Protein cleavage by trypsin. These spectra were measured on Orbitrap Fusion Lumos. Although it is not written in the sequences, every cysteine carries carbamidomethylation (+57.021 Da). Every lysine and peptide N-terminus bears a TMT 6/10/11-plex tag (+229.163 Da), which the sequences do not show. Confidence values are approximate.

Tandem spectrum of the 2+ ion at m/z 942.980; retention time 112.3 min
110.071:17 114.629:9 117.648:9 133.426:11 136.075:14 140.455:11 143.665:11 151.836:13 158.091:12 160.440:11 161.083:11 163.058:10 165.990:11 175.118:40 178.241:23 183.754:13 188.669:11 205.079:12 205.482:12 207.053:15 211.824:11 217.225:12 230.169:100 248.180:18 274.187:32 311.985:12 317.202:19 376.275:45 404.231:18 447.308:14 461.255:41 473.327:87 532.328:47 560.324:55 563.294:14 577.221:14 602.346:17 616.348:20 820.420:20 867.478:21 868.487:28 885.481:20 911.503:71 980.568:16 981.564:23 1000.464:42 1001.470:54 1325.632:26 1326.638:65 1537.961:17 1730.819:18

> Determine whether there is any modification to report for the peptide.
No, nothing to report.

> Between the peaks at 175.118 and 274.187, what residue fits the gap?
They sit 99.069 apart, and that matches valine (V) (residue mass 99.068).

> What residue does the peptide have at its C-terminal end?
Arginine, written R.

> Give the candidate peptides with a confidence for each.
{"SSGVPIDGFYTEEVR": "99%"}

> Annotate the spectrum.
{"230.169": "whole tag", "560.324": "b4", "532.328": "a4", "1000.464": "y8", "461.255": "b3", "175.118": "y1", "274.187": "y2", "1325.632": "y11", "867.478": "b7-H2O", "885.481": "b7", "317.202": "b1", "404.231": "b2", "136.075": "Y immonium", "158.091": "y1-NH3"}

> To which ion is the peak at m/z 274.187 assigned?
The m/z 274.187 peak is y2, meaning the last 2 residues (VR), charge 1+.

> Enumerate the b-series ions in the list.
b1, b2, b3, b4 and b7.

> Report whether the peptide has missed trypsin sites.
None.